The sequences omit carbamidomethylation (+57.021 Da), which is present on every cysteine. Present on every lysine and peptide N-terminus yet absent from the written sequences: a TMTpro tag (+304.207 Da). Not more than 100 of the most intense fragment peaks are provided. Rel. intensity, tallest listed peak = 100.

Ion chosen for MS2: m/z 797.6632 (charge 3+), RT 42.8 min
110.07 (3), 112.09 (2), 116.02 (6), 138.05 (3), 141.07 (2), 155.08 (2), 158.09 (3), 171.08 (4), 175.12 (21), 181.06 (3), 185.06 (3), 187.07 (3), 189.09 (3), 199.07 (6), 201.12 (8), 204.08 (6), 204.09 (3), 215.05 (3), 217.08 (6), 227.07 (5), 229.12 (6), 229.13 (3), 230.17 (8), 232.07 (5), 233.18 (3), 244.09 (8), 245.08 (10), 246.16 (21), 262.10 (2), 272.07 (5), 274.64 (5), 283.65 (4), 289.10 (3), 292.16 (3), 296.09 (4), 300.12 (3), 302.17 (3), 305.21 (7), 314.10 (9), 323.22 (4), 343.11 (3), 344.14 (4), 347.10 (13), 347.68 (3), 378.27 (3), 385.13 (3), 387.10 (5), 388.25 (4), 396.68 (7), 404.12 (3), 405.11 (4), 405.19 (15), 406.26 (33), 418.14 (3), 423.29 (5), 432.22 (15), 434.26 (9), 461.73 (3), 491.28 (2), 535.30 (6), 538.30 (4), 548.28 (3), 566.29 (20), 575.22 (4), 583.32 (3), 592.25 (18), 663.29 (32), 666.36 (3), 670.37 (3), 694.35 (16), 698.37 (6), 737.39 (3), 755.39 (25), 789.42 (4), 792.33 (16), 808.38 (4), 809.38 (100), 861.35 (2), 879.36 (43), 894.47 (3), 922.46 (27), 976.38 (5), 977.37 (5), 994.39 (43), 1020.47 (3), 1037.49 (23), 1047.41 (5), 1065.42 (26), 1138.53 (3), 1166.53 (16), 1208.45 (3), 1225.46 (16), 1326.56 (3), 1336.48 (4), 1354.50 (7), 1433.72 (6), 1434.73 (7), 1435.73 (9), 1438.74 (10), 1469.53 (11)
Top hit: TCQDIDECADSEACGEAR [very high]
Mods: only the fixed ones
Formula: C85[13C]7H148N26[15N]2O40S3
Calculated mass: 2389.9745 Da
Error: -2.8 ppm
Bonds covered: 16 of 17
Organism: Homo sapiens
Order not fixed by the main ion series: G15-E16
Peak annotations: {"112.09": "imm. R-NH3", "158.09": "y1-NH3+", "175.12": "y1+", "187.07": "AD internal", "189.09": "SE-CO internal", "199.07": "SE-H2O internal", "201.12": "DI-CO internal", "204.08": "CA-CO internal", "217.08": "SE internal", "227.07": "DE-H2O internal", "229.12": "DI internal", "229.13": "y2-NH3+", "232.07": "CA internal", "244.09": "QD internal", "245.08": "DE internal", "246.16": "y2+", "289.10": "CQ internal", "305.21": "tag ion", "344.14": "DID internal", "347.10": "CAD internal", "378.27": "a1+", "387.10": "DEC-H2O internal", "404.12": "CQD internal", "405.11": "DEC internal", "406.26": "b1+", "418.14": "EACG internal", "432.22": "y4+", "538.30": "a2+", "548.28": "b2-H2O+", "566.29": "b2+", "575.22": "y5-NH3+", "592.25": "y5+", "663.29": "y6+", "666.36": "a3+", "694.35": "b3+", "792.33": "y7+", "809.38": "b4+", "861.35": "y8-H2O+", "879.36": "y8+", "894.47": "a5+", "922.46": "b5+", "976.38": "y9-H2O+", "977.37": "y9-H2O+ isotope", "994.39": "y9+", "1037.49": "b6+", "1047.41": "y10-H2O+", "1065.42": "y10+", "1138.53": "a7+", "1166.53": "b7+", "1225.46": "y11+", "1326.56": "b8+", "1336.48": "y12-H2O+", "1354.50": "y12+", "1469.53": "y13+"}

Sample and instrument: Organism(s): Homo sapiens. Digestion protease: trypsin. Recorded with HCD fragmentation (instrument: Orbitrap Exploris 480).